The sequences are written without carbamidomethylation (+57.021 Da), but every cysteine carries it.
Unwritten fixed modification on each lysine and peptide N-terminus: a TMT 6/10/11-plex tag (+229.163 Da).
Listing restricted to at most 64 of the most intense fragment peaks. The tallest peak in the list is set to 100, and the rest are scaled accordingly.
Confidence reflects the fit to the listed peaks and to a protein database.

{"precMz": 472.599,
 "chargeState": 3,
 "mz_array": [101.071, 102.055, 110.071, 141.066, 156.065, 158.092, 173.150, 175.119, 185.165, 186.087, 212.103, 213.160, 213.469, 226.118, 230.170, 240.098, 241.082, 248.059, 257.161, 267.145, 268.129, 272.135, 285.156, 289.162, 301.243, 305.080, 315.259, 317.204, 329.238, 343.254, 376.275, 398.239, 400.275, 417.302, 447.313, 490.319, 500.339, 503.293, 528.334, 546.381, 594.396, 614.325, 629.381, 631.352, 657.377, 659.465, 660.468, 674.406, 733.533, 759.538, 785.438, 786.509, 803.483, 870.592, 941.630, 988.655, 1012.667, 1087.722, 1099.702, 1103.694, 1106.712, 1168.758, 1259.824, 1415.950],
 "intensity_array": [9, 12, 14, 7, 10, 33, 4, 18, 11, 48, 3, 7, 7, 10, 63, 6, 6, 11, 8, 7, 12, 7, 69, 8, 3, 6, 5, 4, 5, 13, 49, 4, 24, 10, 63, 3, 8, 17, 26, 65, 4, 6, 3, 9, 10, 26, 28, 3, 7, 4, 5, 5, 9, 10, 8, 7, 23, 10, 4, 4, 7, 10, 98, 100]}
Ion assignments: 230.170 = tag ion; 158.092 = y1-NH3; 528.334 = b3; 400.275 = b2; 175.119 = y1; 503.293 = y4; 343.254 = b1; 102.055 = imm E; 657.377 = b4; 101.071 = imm Q; 631.352 = y5; 500.339 = a3; 289.162 = y2; 272.135 = y2-NH3; 614.325 = y5-NH3; 785.438 = b5; 315.259 = a1; 629.381 = a4
Ranked matches: {"LGQEQQTLNR": 0.99}
Modified residues: only the fixed ones; Calculated monoisotopic mass: 1414.7731 Da; Backbone bonds with an ion: 8 of 9; Precursor neutral mass: 1414.775 Da

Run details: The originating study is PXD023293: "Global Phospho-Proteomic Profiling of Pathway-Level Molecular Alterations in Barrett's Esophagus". The sample is from Homo sapiens. Conditions of this sample: material: esophageal biopsy; multiplexed: Barrett's esophagus, paired adjacent normal and non-Barrett's control biopsies. Proteolysis was carried out with trypsin. Tandem mass spectra were obtained on Q Exactive HF-X. Charge deconvolution was applied to those fragments whose charge was readable.